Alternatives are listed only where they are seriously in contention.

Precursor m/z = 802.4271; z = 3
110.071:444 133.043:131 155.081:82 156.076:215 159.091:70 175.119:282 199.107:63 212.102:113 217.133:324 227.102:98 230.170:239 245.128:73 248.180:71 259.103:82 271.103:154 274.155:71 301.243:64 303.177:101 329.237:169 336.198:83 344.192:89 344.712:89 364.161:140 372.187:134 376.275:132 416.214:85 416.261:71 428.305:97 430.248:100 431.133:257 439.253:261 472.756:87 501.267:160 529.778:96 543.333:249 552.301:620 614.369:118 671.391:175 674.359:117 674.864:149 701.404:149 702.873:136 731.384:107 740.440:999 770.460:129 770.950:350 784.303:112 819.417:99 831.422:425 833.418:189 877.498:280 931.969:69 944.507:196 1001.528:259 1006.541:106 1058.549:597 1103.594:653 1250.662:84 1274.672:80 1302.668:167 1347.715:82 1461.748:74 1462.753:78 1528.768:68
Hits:
#1 [TMT6plex]-VVDAGC[Carbamidomethyl]LGGPFPEHPNLIQR | 99%
Modifications: a TMT 6/10/11-plex tag on the N-terminus and carbamidomethylation on C6
Molecular formula: C104[13C]4H170N29[15N]O30S
Error: +2.9 ppm
Matched intensity: 76%
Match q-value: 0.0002
Protein match: Nicotinate-nucleotide--dimethylbenzimidazole phosphoribosyltransferase (cobT, A0A6P1ZD86)
Position in protein: 119-138
Species: Oceanidesulfovibrio marinus
Precursor neutral mass: 2404.259 Da
Fragment matches: 740.440 y6, 1103.594 y9, 552.301 y9^2, 1058.549 b9, 110.071 immonium H, 831.422 b6, 217.133 int. PF-CO, 175.119 y1, 877.498 y7, 439.253 y7^2, 1001.528 b8, 543.333 b3, 230.170 intact tag, 944.507 b7, 833.418 b14^2, 671.391 b5, 329.237 b1, 1302.668 b11, 674.864 y11^2 iso1, 364.161 int. PEH, 702.873 y12^2, 133.043 immonium C(cam), 614.369 b4, 674.359 y11^2, 212.102 int. PN, 731.384 y13^2, 1006.541 y8, 303.177 y2, 227.102 int. PE, 428.305 b2, 1250.662 y10, 155.081 int. GP, 1347.715 y11, 1274.672 a11, 1462.753 y13 iso1, 1461.748 y13, 245.128 int. PF, 416.261 y3, 931.969 y17^2, 1528.768 b13, 301.243 a1, 199.107 int. PE-CO

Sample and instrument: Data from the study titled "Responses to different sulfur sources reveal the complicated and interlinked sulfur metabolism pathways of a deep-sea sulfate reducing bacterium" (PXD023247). Sample species: Oceanidesulfovibrio marinus. Experimental condition: run type: fraction series; strain: CS1; material: cells. Protease for the digest: trypsin. Fragmentation by HCD; spectra measured on Q Exactive Plus.